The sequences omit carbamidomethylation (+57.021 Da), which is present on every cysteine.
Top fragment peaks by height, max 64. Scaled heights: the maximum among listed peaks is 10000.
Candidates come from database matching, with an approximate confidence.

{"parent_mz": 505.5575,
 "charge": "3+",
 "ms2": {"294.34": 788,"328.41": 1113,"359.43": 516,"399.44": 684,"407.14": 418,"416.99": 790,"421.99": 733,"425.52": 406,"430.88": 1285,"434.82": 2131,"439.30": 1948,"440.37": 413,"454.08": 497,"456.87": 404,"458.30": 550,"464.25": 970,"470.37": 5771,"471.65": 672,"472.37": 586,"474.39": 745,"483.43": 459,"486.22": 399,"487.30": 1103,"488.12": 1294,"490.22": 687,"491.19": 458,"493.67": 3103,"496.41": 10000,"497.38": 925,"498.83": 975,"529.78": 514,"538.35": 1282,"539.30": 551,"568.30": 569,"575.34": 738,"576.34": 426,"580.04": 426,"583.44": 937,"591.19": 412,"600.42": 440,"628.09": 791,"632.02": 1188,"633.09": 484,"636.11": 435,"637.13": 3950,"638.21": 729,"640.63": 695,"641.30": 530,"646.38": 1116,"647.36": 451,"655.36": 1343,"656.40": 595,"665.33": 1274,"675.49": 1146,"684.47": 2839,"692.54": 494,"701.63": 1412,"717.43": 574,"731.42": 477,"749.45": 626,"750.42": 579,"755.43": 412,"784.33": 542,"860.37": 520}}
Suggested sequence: FSEHVMESETYR [0.99]
Theoretical neutral mass: 1513.6507 Da
Precursor mass error: -0.0 ppm
Matched intensity: 22%
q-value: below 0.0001
Protein match: NAD(+) kinase (CGI_10011101, K1QXJ1)
Position in protein: 228-239
Protein's organism: Magallana gigas
Neutral mass: 1513.651 Da
Order taken from the database: S2-V5, T10-R12
Fragment annotation:
328.41	y5^2
430.88	b7^2
439.30	y3
440.37	y3+i
498.83	y8-18^2
568.30	y4
600.42	b5
632.02	y10-18^2
655.36	y5
656.40	y5+i
675.49	y11-18^2
684.47	y11^2
731.42	b6
784.33	y6
860.37	b7

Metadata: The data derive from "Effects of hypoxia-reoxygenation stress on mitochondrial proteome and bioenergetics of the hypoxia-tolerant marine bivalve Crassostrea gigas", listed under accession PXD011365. Sample from Magallana gigas. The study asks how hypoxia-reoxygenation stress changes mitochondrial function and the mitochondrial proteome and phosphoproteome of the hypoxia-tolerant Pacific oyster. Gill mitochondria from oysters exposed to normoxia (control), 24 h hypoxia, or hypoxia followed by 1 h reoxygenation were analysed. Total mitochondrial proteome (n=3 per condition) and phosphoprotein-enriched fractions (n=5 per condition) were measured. Recorded for this sample: material: gill mitochondria; extract: phosphoprotein-enriched mitochondrial proteins. Proteolysis was carried out with trypsin. Fragments were measured at unit resolution, so match them within 0.5 m/z.